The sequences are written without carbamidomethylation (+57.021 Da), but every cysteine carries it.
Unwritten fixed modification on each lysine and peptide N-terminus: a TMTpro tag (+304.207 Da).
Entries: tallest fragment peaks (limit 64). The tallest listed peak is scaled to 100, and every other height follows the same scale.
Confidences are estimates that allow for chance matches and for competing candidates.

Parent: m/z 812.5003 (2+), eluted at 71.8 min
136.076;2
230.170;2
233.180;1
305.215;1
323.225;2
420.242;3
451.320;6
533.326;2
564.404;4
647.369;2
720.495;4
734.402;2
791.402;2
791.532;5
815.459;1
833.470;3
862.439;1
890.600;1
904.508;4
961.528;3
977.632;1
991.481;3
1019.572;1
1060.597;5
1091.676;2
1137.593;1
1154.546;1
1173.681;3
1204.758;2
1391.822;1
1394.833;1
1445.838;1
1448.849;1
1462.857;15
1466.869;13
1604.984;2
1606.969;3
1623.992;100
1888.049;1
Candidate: DINSVAGVLK (very high, 99%)
Modified residues: only the fixed ones; Molecular formula: C60[13C]14H128N14[15N]4O21
Explained peaks: {"1623.992": "precursor", "451.320": "y1", "791.532": "y5", "1060.597": "b8", "564.404": "y2", "720.495": "y4", "904.508": "b6", "1173.681": "b9", "833.470": "b5", "420.242": "b1", "961.528": "b7", "734.402": "b4", "1204.758": "y9", "1091.676": "y8", "647.369": "b3", "533.326": "b2", "977.632": "y7", "305.215": "intact tag", "815.459": "b5-H2O", "890.600": "y6"}

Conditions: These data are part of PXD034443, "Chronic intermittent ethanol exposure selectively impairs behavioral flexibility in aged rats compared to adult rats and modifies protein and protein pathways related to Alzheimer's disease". Taxon: Rattus norvegicus. Sample details: material: hippocampus; time: aged (70 weeks old at start); tmt mix: ethanol gavage and water gavage rats; fraction: 9. Proteolytic enzyme: trypsin. Spectrometer: Q Exactive HF.